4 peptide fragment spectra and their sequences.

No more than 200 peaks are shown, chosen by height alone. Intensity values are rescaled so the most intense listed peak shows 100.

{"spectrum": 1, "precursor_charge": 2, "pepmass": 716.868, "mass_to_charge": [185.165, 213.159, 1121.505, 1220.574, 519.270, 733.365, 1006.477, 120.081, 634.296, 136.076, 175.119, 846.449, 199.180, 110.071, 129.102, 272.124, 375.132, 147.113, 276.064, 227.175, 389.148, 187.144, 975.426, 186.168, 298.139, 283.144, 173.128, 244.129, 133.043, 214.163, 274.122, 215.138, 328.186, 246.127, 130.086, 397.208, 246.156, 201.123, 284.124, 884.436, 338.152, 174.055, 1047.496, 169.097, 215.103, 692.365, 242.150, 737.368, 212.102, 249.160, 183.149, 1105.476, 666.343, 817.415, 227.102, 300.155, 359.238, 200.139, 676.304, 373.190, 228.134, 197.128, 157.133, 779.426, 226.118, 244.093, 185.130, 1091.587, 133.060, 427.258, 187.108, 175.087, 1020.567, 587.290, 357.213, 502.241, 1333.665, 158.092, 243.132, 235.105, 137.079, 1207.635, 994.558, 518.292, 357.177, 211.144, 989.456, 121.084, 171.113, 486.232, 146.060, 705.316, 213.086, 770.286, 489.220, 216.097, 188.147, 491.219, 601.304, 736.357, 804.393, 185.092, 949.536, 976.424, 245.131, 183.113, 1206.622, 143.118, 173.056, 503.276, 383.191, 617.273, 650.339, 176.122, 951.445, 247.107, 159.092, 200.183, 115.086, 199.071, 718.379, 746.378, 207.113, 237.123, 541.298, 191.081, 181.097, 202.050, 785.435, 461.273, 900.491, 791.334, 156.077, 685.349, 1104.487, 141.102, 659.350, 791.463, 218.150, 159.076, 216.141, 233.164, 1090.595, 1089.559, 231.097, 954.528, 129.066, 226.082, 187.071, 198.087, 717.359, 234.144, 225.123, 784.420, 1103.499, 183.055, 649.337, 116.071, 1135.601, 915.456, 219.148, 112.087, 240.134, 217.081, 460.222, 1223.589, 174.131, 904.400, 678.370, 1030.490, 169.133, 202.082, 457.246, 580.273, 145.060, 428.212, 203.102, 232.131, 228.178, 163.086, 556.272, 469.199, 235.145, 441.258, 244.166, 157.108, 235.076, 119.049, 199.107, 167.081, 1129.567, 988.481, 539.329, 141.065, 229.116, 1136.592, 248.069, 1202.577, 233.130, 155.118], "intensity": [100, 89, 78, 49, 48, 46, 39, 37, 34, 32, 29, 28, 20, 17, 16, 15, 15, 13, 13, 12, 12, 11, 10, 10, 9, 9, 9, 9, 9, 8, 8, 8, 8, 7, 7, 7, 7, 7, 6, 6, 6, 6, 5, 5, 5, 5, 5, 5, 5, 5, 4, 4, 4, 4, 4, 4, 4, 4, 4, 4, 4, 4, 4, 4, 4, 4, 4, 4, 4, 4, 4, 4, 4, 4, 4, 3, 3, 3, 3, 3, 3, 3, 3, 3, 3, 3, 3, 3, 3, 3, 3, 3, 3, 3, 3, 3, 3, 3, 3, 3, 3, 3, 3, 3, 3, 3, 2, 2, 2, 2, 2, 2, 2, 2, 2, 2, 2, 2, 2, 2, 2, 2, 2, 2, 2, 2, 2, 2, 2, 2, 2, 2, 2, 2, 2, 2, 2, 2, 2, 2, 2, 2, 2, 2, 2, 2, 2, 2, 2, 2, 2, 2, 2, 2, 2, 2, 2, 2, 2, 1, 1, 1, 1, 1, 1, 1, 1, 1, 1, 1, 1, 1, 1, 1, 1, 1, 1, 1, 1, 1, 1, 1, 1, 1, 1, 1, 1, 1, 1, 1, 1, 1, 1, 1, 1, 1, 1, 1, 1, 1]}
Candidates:
1. VLVDC(cam)LVDC(cam)LAR (99%)
Molecular formula: C60H105N17O19S2
Explained peaks: {"112.087": "imm. R-NH3", "133.043": "imm. C(cam)", "157.108": "y1-H2O", "158.092": "y1-NH3", "175.119": "y1", "176.122": "y1 isotope", "185.165": "a2", "186.168": "a2 isotope", "187.108": "int. VD-CO", "213.159": "b2", "214.163": "b2 isotope", "215.103": "int. VD", "246.127": "int. C(cam)L-CO", "246.156": "y2", "248.069": "int. DC(cam)-CO", "274.122": "int. C(cam)L", "276.064": "int. DC(cam)", "328.186": "int. LVD", "359.238": "y3", "373.190": "int. C(cam)LV", "375.132": "int. VDC(cam)", "389.148": "int. DC(cam)L", "427.258": "b4", "502.241": "y4-NH3", "519.270": "y4", "587.290": "b5", "617.273": "y5-NH3", "634.296": "y5", "733.365": "y6", "846.449": "y7", "989.456": "y8-NH3", "1006.477": "y8", "1103.499": "y9-H2O", "1104.487": "y9-NH3", "1121.505": "y9", "1220.574": "y10", "1333.665": "y11"}

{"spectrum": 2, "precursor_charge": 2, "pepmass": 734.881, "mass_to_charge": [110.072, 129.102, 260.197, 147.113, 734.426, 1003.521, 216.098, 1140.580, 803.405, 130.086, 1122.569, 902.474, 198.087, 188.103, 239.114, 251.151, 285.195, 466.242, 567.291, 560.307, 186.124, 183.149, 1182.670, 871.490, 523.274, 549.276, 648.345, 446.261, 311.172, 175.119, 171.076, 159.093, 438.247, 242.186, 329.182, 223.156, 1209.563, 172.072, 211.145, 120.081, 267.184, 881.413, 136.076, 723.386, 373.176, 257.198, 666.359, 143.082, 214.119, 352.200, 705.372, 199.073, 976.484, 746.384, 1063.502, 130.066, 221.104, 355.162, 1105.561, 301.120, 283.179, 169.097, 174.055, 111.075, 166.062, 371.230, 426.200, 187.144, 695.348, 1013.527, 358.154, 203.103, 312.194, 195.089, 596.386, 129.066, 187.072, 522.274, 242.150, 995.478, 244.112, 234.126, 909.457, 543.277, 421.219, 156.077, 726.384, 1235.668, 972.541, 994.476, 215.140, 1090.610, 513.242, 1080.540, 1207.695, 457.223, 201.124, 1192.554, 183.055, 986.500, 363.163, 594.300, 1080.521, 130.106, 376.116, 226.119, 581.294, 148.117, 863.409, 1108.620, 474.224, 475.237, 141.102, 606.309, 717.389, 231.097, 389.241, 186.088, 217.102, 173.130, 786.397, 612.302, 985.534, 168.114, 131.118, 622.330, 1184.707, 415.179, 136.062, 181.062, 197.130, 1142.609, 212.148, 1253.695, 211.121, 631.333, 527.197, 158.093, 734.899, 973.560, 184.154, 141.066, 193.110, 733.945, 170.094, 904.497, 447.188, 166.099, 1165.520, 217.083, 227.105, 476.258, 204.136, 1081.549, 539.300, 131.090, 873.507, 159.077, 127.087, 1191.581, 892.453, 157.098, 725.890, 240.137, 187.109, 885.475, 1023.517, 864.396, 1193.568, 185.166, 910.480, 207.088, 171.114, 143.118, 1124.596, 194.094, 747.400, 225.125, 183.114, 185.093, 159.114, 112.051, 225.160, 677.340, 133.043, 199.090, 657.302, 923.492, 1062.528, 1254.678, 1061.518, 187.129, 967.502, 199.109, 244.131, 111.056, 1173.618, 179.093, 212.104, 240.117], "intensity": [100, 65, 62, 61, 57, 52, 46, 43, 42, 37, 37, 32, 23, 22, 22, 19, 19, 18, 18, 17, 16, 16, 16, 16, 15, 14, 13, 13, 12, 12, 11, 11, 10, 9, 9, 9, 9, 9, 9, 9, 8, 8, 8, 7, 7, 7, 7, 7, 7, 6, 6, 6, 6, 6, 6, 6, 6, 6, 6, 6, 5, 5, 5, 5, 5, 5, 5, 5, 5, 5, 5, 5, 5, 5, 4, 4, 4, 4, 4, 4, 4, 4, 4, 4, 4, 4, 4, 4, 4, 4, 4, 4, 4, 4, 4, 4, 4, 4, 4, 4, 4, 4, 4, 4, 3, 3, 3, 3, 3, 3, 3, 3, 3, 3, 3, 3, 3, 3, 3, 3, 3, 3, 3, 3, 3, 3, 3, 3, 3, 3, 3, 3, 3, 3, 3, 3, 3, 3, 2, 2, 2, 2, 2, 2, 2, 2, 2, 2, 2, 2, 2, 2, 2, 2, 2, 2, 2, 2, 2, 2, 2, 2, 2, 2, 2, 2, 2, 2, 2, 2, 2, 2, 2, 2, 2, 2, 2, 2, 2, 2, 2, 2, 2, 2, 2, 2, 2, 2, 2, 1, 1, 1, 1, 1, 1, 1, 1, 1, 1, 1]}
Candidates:
1. NTLHTVGWNGELK (99%)
Molecular formula: C65H101N19O20
Explained peaks: {"110.072": "imm. H", "111.075": "imm. H isotope", "129.102": "y1-H2O", "130.086": "y1-NH3", "130.106": "y1-H2O isotope", "131.090": "y1-NH3 isotope", "147.113": "y1", "148.117": "y1 isotope", "157.098": "int. VG", "159.077": "int. GE-CO", "159.093": "imm. W", "172.072": "int. NG", "173.130": "int. TV-CO", "183.114": "int. TV-H2O", "187.072": "int. GE", "187.144": "int. TL-CO", "188.103": "a2", "197.130": "int. TL-H2O", "198.087": "b2-H2O", "199.073": "b2-NH3", "199.090": "b2-H2O isotope", "201.124": "int. TV", "211.121": "int. HT-CO", "215.140": "int. TL", "216.098": "b2", "217.102": "b2 isotope", "221.104": "int. HT-H2O", "223.156": "int. LH-CO", "239.114": "int. HT", "240.117": "int. HT isotope", "242.186": "y2-H2O", "251.151": "int. LH", "260.197": "y2", "311.172": "b3-H2O", "329.182": "b3", "352.200": "int. TLH", "371.230": "y3-H2O", "389.241": "y3", "438.247": "a4", "446.261": "y4", "457.223": "int. VGWN", "466.242": "b4", "543.277": "y5-NH3", "549.276": "b5-H2O", "560.307": "y5", "567.291": "b5", "648.345": "b6-H2O", "666.359": "b6", "705.372": "b7-H2O", "723.386": "b7", "746.384": "y6", "803.405": "y7", "902.474": "y8", "909.457": "b8", "986.500": "y9-NH3", "1003.521": "y9", "1063.502": "b10-NH3", "1080.521": "b10", "1122.569": "y10-H2O", "1140.580": "y10", "1209.563": "b11"}

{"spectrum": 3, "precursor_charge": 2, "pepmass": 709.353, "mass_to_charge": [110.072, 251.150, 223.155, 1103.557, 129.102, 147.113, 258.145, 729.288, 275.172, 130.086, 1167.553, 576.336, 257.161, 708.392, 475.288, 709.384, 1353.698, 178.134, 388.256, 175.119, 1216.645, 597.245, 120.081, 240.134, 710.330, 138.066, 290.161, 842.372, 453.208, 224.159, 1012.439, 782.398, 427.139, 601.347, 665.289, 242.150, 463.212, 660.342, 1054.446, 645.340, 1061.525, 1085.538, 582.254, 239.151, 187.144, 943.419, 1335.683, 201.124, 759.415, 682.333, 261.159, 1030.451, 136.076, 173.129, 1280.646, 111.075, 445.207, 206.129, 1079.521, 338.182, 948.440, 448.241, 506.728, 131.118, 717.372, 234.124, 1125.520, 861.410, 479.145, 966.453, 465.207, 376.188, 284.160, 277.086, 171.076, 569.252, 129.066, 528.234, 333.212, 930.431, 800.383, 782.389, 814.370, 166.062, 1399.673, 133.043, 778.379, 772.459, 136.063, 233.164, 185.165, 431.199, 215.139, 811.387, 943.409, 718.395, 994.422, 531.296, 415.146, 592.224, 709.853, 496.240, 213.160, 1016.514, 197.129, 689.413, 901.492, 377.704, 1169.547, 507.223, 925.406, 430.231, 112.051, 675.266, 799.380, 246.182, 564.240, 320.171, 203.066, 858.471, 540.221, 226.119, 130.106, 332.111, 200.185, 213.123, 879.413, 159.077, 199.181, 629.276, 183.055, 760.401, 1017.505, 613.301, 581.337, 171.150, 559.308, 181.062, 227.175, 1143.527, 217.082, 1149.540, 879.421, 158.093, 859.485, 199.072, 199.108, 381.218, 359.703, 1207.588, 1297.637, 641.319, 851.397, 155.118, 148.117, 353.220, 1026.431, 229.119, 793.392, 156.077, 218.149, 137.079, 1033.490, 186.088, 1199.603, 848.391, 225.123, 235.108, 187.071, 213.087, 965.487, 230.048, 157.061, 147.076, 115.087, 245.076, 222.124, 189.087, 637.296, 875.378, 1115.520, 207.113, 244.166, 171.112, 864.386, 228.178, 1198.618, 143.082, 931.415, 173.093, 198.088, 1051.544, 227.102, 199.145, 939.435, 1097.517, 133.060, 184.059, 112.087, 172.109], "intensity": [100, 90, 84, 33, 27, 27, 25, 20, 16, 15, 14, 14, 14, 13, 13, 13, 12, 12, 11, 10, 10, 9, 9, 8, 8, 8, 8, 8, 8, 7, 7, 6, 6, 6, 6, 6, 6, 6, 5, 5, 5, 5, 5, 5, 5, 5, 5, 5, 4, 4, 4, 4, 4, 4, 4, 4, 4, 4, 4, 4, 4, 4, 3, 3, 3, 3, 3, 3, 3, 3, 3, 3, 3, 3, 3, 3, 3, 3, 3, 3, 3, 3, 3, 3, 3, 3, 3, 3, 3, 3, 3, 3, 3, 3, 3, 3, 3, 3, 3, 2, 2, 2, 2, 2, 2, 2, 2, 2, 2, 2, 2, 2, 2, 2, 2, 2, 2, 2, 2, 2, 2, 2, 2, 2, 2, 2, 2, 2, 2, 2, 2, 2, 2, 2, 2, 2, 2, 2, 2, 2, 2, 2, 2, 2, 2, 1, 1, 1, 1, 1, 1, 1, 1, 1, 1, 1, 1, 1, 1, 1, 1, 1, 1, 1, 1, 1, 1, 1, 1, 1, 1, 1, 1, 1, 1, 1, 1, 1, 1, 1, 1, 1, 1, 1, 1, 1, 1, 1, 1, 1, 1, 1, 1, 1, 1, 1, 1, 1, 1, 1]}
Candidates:
1. HLSDEM(ox)ITSLQK (99%)
Molecular formula: C59H100N16O22S
Protein match: SFRICE_036045 (SFRICE_036045, A0A2H1WM42)
Residues: 67-78
Explained peaks: {"110.072": "imm. H", "111.075": "imm. H isotope", "129.102": "y1-H2O", "130.086": "y1-NH3", "130.106": "y1-H2O isotope", "147.113": "y1", "148.117": "y1 isotope", "171.076": "int. TS-H2O", "173.129": "int. LS-CO", "187.144": "int. IT-CO", "189.087": "int. TS", "197.129": "int. IT-H2O", "201.124": "int. LS", "203.066": "int. SD", "215.139": "int. IT", "217.082": "int. DE-CO", "223.155": "a2", "224.159": "a2 isotope", "242.150": "int. LQ", "245.076": "int. DE", "251.150": "b2", "257.161": "y2-H2O", "258.145": "y2-NH3", "275.172": "y2", "277.086": "int. EM(ox)", "320.171": "b3-H2O", "332.111": "int. SDE", "338.182": "b3", "388.256": "y3", "430.231": "int. TSLQ", "453.208": "b4", "463.212": "b8-H2O²⁺", "475.288": "y4", "479.145": "int. SDEM(ox)", "506.728": "b9-H2O²⁺", "559.308": "y5-NH3", "564.240": "b5-H2O", "576.336": "y5", "582.254": "b5", "665.289": "b6-CH4SO", "689.413": "y6", "729.288": "b6", "772.459": "y7-CH4SO", "842.372": "b7", "879.421": "b8-CH4SO", "925.406": "b8-H2O", "943.419": "b8", "966.453": "b9-CH4SO", "1012.439": "b9-H2O", "1030.451": "b9", "1103.557": "y10-CH4SO", "1125.520": "b10-H2O", "1143.527": "b10", "1149.540": "y10-H2O", "1167.553": "y10", "1207.588": "b11-CH4SO", "1216.645": "y11-CH4SO", "1280.646": "y11"}

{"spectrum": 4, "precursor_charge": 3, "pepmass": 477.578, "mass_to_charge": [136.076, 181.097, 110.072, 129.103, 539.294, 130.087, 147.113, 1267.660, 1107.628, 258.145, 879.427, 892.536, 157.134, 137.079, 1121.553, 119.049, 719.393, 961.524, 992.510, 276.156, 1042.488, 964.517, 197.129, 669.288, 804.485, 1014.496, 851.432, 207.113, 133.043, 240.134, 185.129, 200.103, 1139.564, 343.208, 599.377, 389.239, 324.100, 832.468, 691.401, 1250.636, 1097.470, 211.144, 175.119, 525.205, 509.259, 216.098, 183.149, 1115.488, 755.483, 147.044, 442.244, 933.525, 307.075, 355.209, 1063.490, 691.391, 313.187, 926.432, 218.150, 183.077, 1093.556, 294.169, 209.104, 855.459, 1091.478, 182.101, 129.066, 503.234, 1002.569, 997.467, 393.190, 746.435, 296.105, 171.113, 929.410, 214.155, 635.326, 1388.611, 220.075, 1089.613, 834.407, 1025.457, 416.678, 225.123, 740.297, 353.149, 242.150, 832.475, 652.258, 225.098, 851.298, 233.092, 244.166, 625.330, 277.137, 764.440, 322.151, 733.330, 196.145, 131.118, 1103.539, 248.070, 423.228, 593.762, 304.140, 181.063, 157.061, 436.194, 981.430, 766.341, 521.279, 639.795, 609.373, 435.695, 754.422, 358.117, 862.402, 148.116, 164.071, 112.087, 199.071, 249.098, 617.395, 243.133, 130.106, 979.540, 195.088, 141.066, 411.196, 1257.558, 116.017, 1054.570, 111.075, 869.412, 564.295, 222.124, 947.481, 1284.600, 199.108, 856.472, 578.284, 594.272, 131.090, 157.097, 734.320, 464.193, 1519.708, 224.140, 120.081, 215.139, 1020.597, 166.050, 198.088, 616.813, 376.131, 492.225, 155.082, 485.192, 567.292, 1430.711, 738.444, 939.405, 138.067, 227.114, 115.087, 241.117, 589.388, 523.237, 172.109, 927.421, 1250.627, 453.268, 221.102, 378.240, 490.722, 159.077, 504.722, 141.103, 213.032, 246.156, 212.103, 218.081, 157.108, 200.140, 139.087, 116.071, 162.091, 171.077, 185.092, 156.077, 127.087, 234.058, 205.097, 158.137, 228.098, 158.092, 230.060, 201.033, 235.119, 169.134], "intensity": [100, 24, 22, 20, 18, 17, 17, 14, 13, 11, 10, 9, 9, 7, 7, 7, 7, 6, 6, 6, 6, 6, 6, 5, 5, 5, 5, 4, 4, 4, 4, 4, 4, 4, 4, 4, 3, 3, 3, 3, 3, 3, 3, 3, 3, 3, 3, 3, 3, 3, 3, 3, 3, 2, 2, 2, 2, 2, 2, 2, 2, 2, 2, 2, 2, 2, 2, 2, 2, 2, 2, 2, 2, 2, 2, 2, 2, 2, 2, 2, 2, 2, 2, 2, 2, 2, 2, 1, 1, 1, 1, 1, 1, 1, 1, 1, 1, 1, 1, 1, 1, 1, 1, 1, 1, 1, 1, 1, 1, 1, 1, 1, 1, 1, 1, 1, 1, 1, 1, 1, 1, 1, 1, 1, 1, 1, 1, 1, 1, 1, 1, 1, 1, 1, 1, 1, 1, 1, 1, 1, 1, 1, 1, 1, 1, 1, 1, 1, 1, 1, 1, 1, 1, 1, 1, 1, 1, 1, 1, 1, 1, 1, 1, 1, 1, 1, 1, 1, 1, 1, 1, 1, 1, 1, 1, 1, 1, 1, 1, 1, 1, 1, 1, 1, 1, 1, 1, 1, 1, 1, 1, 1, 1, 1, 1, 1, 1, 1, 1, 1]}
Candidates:
1. YC(cam)SQHRPIIEK (99%)
Molecular formula: C62H99N19O18S
Explained peaks: {"110.072": "imm. H", "111.075": "imm. H isotope", "112.087": "imm. R-NH3", "129.103": "y1-H2O", "130.087": "y1-NH3", "130.106": "y1-H2O isotope", "131.090": "y1-NH3 isotope", "133.043": "imm. C(cam)", "136.076": "imm. Y", "137.079": "imm. Y isotope", "147.113": "y1", "148.116": "y1 isotope", "183.149": "int. PI-CO", "198.088": "int. SQ-H2O", "211.144": "int. PI", "215.139": "int. IE-CO", "216.098": "int. SQ", "220.075": "int. C(cam)S-CO", "225.123": "int. IE-H2O", "230.060": "int. C(cam)S-H2O", "243.133": "int. IE", "248.070": "int. C(cam)S", "258.145": "y2-H2O", "276.156": "y2", "294.169": "int. HR", "296.105": "a2", "324.100": "b2", "358.117": "int. C(cam)SQ-H2O", "376.131": "int. C(cam)SQ", "378.240": "y6²⁺", "389.239": "y3", "416.678": "b6²⁺", "423.228": "y10³⁺", "453.268": "int. PIIE", "509.259": "int. SQHR", "599.377": "y5", "625.330": "y10-H2O²⁺", "755.483": "y6", "892.536": "y7", "929.410": "b7", "1014.496": "a8", "1020.597": "y8", "1025.457": "b8-NH3", "1042.488": "b8", "1089.613": "y9-H2O", "1107.628": "y9", "1250.636": "y10-NH3", "1267.660": "y10"}

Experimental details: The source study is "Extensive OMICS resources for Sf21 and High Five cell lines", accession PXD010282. The study's record names Spodoptera frugiperda and Trichoplusia ni. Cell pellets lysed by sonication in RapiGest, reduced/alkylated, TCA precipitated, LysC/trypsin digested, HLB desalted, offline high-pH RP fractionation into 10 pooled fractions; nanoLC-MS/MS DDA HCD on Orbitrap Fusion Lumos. Peptides were generated by digestion with trypsin. Fragment m/z values are singly charged equivalents where a charge could be assigned, and as recorded otherwise.